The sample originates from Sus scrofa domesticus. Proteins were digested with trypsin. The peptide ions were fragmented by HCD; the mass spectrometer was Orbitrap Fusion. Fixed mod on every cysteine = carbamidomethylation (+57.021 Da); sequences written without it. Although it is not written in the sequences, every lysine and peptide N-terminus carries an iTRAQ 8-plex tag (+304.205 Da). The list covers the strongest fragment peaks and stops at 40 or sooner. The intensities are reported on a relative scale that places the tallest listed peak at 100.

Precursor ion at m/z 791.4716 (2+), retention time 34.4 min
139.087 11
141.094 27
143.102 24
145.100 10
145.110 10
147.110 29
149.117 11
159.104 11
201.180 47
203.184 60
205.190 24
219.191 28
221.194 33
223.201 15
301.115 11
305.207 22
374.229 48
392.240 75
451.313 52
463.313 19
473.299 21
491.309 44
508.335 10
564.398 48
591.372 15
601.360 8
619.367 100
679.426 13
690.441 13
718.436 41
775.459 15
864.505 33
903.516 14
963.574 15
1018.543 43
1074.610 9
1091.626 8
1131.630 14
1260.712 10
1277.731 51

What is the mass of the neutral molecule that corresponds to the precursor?
Neutral mass: 1580.929 Da; formula: (m/z − 1.00728) × 2.

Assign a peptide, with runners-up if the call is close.
SVQVGQDLK [99%]

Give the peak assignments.
internal-GQD 301.12 | b(1) 392.24 | y(1) 451.31 | a(2) 463.31 | b(2)-H2O 473.30 | b(2) 491.31 | y(2) 564.40 | a(3) 591.37 | b(3)-H2O 601.36 | b(3) 619.37 | y(3) 679.43 | a(4) 690.44 | b(4) 718.44 | b(5) 775.46 | y(5) 864.51 | b(6) 903.52 | y(6) 963.57 | b(7) 1018.54 | y(7)-NH3 1074.61 | y(7) 1091.63 | b(8) 1131.63

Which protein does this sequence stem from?
Titin (A0A480SN35), residues 18015 to 18023 (other genes whose proteins hold it: 19).